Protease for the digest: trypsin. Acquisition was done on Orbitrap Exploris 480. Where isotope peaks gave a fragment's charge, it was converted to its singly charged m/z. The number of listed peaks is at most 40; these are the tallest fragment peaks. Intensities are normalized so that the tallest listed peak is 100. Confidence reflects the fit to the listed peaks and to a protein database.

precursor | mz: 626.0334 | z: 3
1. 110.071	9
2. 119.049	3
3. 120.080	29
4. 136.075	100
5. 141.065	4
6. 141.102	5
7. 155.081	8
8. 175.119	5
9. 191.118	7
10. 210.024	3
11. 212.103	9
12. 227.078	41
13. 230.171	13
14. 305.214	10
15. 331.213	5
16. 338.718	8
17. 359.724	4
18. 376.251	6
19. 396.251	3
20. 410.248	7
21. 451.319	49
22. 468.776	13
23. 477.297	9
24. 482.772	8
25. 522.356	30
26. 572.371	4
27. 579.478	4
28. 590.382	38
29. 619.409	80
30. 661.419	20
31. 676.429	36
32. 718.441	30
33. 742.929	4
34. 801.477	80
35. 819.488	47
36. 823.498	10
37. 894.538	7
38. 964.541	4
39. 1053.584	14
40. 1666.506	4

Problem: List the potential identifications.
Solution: [TMTpro]-ATIAGTYAFGPAK[TMTpro]
Posterior probability: 0.99
Close rivals: -

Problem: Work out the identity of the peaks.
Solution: [(451.319, "y1"), (522.356, "y2"), (619.409, "y3"), (676.429, "y4"), (338.718, "y4 2+"), (823.498, "y5"), (894.538, "y6"), (376.251, "b1"), (477.297, "b2"), (590.382, "b3"), (661.419, "b4"), (718.441, "b5"), (819.488, "b6"), (1053.584, "b8"), (572.371, "b3-H2O"), (801.477, "b6-H2O"), (964.541, "b7-H2O"), (155.081, "internal GP"), (120.080, "immonium F"), (136.075, "immonium Y"), (305.214, "intact tag")]

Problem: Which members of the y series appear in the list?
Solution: y1, y2, y3, y4, y5 and y6.

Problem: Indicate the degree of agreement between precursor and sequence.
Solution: The expected m/z is 626.0323, making the error +1.7 ppm.